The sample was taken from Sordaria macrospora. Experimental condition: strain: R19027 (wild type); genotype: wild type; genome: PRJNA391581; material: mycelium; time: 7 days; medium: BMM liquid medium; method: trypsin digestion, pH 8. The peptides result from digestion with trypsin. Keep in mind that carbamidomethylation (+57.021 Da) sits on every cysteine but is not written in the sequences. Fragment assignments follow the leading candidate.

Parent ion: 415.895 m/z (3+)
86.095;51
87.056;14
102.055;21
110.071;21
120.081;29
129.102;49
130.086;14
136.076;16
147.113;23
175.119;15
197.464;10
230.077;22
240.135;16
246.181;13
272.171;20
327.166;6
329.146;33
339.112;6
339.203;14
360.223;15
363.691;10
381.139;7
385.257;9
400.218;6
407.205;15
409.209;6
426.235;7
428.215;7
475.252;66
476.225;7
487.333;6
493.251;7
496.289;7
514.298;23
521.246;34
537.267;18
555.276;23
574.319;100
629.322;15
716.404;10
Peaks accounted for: Imm-N at 87.056, a1 at 102.055, y1-H2O at 129.102, y1-NH3 at 130.086, y1 at 147.113, b2-H2O at 240.135, y2 at 246.181, int VDN at 329.146, b3-H2O at 339.203, y3 at 360.223, int VVDN at 428.215, y4 at 475.252, b5-H2O at 555.276, y5 at 574.319
Ranking:
1. EKVESVVDNVK, 99%
Modifications: none
Chemical formula: C53H92N14O20
Calculated monoisotopic mass: 1244.6612 Da
Matched intensity: 52%
Cleavages seen: 5 of 10
Taxon: Sordaria macrospora
Order not shown by the fragments: E1-V6